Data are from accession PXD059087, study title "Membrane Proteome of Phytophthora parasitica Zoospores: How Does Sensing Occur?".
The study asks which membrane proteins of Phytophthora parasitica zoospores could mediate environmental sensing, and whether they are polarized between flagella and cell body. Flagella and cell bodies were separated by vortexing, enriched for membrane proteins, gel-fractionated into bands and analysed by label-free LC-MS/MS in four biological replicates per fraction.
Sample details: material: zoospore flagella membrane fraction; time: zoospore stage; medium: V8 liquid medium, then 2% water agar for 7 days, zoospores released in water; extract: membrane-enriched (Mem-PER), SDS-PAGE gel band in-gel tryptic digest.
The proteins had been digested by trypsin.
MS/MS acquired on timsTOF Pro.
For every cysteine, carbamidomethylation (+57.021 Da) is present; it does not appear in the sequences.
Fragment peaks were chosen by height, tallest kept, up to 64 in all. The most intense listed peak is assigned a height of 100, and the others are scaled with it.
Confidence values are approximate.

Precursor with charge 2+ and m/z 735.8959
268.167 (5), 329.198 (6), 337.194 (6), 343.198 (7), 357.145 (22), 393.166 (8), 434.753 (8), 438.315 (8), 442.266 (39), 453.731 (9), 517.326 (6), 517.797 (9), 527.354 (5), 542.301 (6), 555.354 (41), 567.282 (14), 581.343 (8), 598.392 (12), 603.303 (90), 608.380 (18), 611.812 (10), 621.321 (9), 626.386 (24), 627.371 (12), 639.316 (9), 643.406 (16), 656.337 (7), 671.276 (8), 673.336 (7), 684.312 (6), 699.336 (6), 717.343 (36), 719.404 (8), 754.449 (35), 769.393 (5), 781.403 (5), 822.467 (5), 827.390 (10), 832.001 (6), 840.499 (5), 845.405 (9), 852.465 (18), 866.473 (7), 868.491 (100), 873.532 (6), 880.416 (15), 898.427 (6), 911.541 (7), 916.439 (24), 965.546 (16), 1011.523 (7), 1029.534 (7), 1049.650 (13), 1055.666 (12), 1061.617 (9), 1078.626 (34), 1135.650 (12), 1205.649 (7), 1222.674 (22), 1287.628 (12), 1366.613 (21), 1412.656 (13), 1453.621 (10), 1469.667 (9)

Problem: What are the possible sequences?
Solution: LVTQLAQNPLGSTE, 99%

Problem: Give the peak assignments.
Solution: 268.167 internal PLG, 343.198 internal TQL, 393.166 y4, 442.266 b4, 527.354 a5, 555.354 b5, 598.392 a6, 603.303 y6, 608.380 b6-H2O, 626.386 b6, 699.336 y7-H2O, 717.343 y7, 754.449 b7, 827.390 y8-H2O, 840.499 a8, 845.405 y8, 868.491 b8, 898.427 y9-H2O, 916.439 y9, 965.546 b9, 1011.523 y10-H2O, 1029.534 y10, 1061.617 b10-NH3, 1078.626 b10, 1135.650 b11, 1205.649 b12-NH3, 1222.674 b12

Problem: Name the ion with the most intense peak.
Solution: m/z 868.491, ion b8, the first 8 residues (LVTQLAQN), charge 1+.